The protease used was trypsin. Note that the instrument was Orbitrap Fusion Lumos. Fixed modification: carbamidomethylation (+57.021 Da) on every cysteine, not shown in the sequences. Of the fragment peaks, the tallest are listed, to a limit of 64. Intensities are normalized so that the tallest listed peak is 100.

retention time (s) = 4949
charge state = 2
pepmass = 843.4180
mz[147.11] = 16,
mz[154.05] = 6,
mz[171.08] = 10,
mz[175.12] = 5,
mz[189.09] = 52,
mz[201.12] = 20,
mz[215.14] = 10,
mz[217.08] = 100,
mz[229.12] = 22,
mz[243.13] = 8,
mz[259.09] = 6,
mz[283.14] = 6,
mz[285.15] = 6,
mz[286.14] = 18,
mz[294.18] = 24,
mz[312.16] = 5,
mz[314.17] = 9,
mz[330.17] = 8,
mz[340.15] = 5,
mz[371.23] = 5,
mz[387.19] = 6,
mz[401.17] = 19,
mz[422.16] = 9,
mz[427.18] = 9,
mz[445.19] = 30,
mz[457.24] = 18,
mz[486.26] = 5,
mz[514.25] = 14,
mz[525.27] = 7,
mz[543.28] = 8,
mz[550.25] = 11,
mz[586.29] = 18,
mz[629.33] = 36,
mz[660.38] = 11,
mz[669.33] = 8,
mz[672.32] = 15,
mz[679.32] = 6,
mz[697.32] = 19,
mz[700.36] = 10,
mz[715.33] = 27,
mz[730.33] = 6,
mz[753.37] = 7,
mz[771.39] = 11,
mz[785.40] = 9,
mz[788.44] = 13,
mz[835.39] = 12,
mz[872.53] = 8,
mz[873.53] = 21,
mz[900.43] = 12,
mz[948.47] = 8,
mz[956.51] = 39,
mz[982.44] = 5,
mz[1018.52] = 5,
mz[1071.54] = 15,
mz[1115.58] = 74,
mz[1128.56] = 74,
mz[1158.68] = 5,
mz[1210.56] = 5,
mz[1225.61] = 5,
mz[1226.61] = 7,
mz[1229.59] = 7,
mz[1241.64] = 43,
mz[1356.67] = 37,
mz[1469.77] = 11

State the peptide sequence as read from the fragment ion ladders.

Precursor record: m/z 843.4180 | charge 2+ | neutral mass 1684.821 Da.

Here is the y series, read from the C-terminus and starting from water plus a proton (19.018):
y1 147.11: +128.09 = K
y2 294.18: +147.07 = F
y3 457.24: +163.06 = Y
y4 586.29: +129.05 = E
y5 715.33: +129.04 = E
y7 956.51: +241.18 = a gap (could be K + L/I, in either order)
y8 1071.54: +115.03 = D
y9 1128.56: +57.02 = G
y10 1241.64: +113.08 = L/I
y11 1356.67: +115.03 = D
y12 1469.77: +113.10 = L/I
Delta (MH+ - last y): 216.06 = a gap (could be D + T, or E + S, in either order)

We read the b series from the N-terminus, starting from a proton (1.007):
b2 217.08: +216.07 = a gap (could be D + T, or E + S, in either order)
b3 330.17: +113.09 = L/I
b4 445.19: +115.02 = D
b ion 730.33: +285.14 = a gap (could be E + R, or V + W, in either order)
b ion 1229.59: +499.26 = a gap, not read here
MH+ - H2O - last b ion: 438.23 = a gap, not read here

Combined: [gap 216.07]LDLGD[gap 241.18]EEYFK. These steps give only the mass of each gap. Each L may be isoleucine.

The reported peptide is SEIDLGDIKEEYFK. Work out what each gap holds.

- SE: calculated 216.075, observed 216.07
- IK: calculated 241.179, observed 241.18
Whole peptide: calculated 1684.820 Da, measured 1684.821.

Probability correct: 0.99
Annotation: y1 at 147.11; a2 at 189.09; int. ID-CO at 201.12; int. EI-CO at 215.14; b2 at 217.08; int. ID at 229.12; int. EI at 243.13; int. EE at 259.09; int. DLG at 286.14; y2 at 294.18; b3-H2O at 312.16; b3 at 330.17; int. IKE at 371.23; int. KEE at 387.19; int. DLGD at 401.17; int. EEY at 422.16; b4-H2O at 427.18; b4 at 445.19; y3 at 457.24; b9 2+ at 486.26; int. KEEY at 550.25; y4 at 586.29; y5-H2O at 697.32; y5 at 715.33; b7 at 730.33; y7 at 956.51; y8 at 1071.54; y9 at 1128.56; b11 at 1229.59; y10 at 1241.64; y11 at 1356.67; y12 at 1469.77